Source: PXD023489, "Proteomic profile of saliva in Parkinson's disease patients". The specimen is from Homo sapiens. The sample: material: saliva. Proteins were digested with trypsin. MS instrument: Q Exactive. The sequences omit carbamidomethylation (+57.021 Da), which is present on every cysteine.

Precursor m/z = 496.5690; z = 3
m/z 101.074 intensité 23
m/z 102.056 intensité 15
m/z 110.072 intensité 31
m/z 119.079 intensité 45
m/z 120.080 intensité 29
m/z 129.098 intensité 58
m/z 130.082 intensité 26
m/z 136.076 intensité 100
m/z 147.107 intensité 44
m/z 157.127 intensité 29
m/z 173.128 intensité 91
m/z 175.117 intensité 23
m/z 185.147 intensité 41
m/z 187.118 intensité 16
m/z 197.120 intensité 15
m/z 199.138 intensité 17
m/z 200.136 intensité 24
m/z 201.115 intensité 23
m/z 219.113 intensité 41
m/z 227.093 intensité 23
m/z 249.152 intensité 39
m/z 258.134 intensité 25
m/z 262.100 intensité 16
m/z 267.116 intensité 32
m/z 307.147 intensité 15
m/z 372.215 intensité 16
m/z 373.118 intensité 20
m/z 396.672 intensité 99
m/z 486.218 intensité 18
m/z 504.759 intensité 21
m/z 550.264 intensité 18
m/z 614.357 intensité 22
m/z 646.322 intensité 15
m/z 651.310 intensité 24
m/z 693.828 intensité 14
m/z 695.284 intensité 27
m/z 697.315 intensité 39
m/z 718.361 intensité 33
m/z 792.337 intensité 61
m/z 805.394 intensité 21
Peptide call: TCAFHEQPELQK, 0.40; or something unlisted, 0.60
Measured neutral mass: 1486.685 Da
Peak annotations:
| m/z | ion |
|---|---|
| 614.357 | y5+ |
| 504.759 | y8++ |
| 693.828 | y11++ |
| 102.056 | imm(E) |
| 110.072 | imm(H) |
| 120.080 | imm(F) |